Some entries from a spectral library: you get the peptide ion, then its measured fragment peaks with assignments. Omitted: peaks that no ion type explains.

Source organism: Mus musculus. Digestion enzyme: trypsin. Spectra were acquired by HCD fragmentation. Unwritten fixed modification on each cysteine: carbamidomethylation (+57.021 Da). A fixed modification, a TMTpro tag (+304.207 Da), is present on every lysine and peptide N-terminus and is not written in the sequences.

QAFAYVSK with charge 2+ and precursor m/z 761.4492
305.214 [24%] = intact tag
405.278 [16%] = a1
433.273 [87%] = b1
451.320 [35%] = y1
476.316 [9%] = a2
504.310 [59%] = b2
538.353 [94%] = y2
623.384 [19%] = a3
637.421 [54%] = y3
651.379 [66%] = b3
694.421 [8%] = a4
722.416 [90%] = b4
752.447 [16%] = precursor-H2O²⁺
752.936 [15%] = precursor-NH3²⁺
800.484 [71%] = y4
857.486 [16%] = a5
871.521 [57%] = y5
885.479 [100%] = b5
956.550 [8%] = a6
984.548 [83%] = b6
1018.589 [51%] = y6
1071.578 [26%] = b7
1089.627 [67%] = y7
Assignment confidence: 99%

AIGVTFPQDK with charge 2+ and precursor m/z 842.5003
305.215 [11%] = intact tag
348.257 [9%] = a1
376.252 [40%] = b1
451.320 [37%] = y1
461.341 [5%] = a2
489.336 [25%] = b2
546.358 [19%] = b3
566.347 [11%] = y2
617.431 [8%] = a4
645.426 [30%] = b4
728.463 [9%] = b5-H2O
746.474 [30%] = b5
791.458 [100%] = y4
833.495 [8%] = precursor-H2O²⁺
865.547 [10%] = a6
875.531 [18%] = b6-H2O
893.542 [29%] = b6
938.527 [22%] = y5
1039.575 [26%] = y6
1118.653 [4%] = b8
1138.643 [5%] = y7
1195.665 [24%] = y8
1233.681 [20%] = b9
1308.751 [15%] = y9
Assignment confidence: 99%

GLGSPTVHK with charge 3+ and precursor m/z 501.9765
171.113 [9%] = internal LG
181.097 [14%] = internal PT-H2O
199.108 [6%] = internal PT
294.694 [95%] = y2²⁺
305.214 [8%] = intact tag
344.228 [15%] = y3²⁺
386.239 [5%] = y4-NH3²⁺
443.278 [16%] = y5²⁺
451.321 [81%] = y1
475.321 [9%] = b2
495.974 [18%] = precursor-H2O³⁺
527.305 [10%] = b8²⁺
532.343 [18%] = b3
588.380 [100%] = y2
591.382 [7%] = a4
601.364 [19%] = b4-H2O
619.374 [86%] = b4
687.448 [14%] = y3
788.496 [9%] = y4
789.480 [7%] = a6
799.464 [34%] = b6-H2O
817.475 [59%] = b6
885.550 [11%] = y5
888.549 [14%] = a7
898.534 [12%] = b7-H2O
916.544 [41%] = b7
Assignment confidence: 99%

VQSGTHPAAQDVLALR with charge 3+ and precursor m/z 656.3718
141.102 [11%] = internal PA-CO
169.097 [10%] = internal PA
175.119 [13%] = y1
404.283 [11%] = b1
448.750 [8%] = b6-H2O²⁺
457.755 [19%] = b6²⁺
527.307 [22%] = y10²⁺
532.342 [8%] = b2
541.800 [8%] = b8²⁺
571.393 [18%] = y5
676.395 [13%] = b4
686.420 [9%] = y6
698.861 [10%] = b11²⁺
749.448 [9%] = a5
759.432 [16%] = b5-H2O
777.443 [48%] = b5
814.477 [11%] = y7
885.515 [25%] = y8
914.503 [17%] = b6
956.552 [20%] = y9
1053.605 [100%] = y10
Assignment confidence: 99%

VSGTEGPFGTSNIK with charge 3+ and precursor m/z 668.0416
120.081 [6%] = imm(F)
202.082 [6%] = internal SN
302.150 [7%] = internal GPF
305.214 [5%] = intact tag
404.283 [19%] = b1
451.320 [99%] = y1
491.315 [7%] = b2
548.337 [8%] = b3
564.405 [31%] = y2
631.373 [8%] = b4-H2O
649.384 [21%] = b4
678.448 [31%] = y3
748.453 [8%] = y4-NH3
750.431 [5%] = a5
760.417 [7%] = b5-H2O
765.479 [34%] = y4
778.427 [50%] = b5
817.438 [11%] = b6-H2O
835.448 [100%] = b6
866.527 [12%] = y5
905.538 [6%] = y6-H2O
906.523 [6%] = y6-NH3
923.549 [17%] = y6
1051.574 [10%] = a8
1079.569 [28%] = b8
1136.591 [11%] = b9
Assignment confidence: 99%

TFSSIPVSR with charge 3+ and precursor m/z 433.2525
120.081 [21%] = imm(F)
158.092 [3%] = y1-NH3
169.133 [14%] = internal PV-CO
175.119 [12%] = y1
197.128 [5%] = internal PV
229.640 [24%] = y4²⁺
245.124 [6%] = y2-NH3
262.151 [8%] = y2
305.214 [4%] = intact tag
361.219 [13%] = y3
406.262 [21%] = b1
440.262 [4%] = y4-H2O
441.245 [7%] = y4-NH3
458.272 [100%] = y4
525.335 [2%] = a2
535.320 [2%] = b2-H2O
553.330 [12%] = b2
571.356 [2%] = y5
612.367 [2%] = a3
622.352 [12%] = b3-H2O
640.362 [13%] = b3
658.388 [5%] = y6
699.399 [9%] = a4
709.384 [44%] = b4-H2O
727.394 [38%] = b4
745.420 [2%] = y7
812.484 [2%] = a5
822.469 [2%] = b5-H2O
840.478 [2%] = b5
Assignment confidence: 99%